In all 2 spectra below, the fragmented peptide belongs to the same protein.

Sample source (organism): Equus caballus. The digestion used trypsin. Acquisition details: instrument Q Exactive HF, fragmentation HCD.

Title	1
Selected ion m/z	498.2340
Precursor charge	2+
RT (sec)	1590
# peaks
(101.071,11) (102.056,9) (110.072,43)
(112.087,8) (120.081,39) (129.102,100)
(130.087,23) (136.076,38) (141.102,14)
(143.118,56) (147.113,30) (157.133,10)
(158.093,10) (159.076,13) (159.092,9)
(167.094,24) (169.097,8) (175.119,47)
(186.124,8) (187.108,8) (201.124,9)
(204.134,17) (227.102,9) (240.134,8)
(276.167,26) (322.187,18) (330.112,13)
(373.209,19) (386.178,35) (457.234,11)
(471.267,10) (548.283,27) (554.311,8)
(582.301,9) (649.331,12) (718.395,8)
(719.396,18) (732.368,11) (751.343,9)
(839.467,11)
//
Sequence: QAM[+15.9949]TPEFR
P(correct): 0.99
Fragment annotation:
| m/z | ion |
|---|---|
| 175.119 | y1 |
| 120.081 | immonium F |
| 548.283 | y4 |
| 322.187 | y2 |
| 330.112 | b3-NH3 |
| 649.331 | y5 |
| 101.071 | a1 |
| 732.368 | y6-CH4SO |
| 158.093 | y1-NH3 |
| 102.056 | immonium E |
| 112.087 | immonium R-NH3 |

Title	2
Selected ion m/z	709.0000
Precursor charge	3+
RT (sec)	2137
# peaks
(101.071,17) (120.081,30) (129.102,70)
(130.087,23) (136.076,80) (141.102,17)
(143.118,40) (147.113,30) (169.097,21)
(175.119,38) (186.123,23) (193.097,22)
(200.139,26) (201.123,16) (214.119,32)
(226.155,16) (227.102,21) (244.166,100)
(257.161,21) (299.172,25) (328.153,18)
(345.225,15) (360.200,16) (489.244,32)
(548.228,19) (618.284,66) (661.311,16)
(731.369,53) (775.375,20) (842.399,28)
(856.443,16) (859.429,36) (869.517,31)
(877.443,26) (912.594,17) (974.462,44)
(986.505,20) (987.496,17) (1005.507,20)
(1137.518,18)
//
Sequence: VNPETGYINYDQLEENAR
P(correct): 0.99
Fragment annotation:
| m/z | ion |
|---|---|
| 136.076 | immonium Y |
| 618.284 | y5 |
| 731.369 | y6 |
| 974.462 | y8 |
| 175.119 | y1 |
| 859.429 | y7 |
| 214.119 | b2 |
| 489.244 | y4 |
| 842.399 | y7-NH3 |
| 186.123 | a2 |
| 1137.518 | y9 |
| 328.153 | int. PET |
| 101.071 | immonium Q |
| 360.200 | y3 |

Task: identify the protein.
Serine hydroxymethyltransferase (SHMT1, A0A9L0TGS9).

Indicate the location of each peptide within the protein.
VNPETGYINYDQLEENAR (220-237), QAMTPEFR (364-371).

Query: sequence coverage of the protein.
In residues: 26 of 530, or 5%.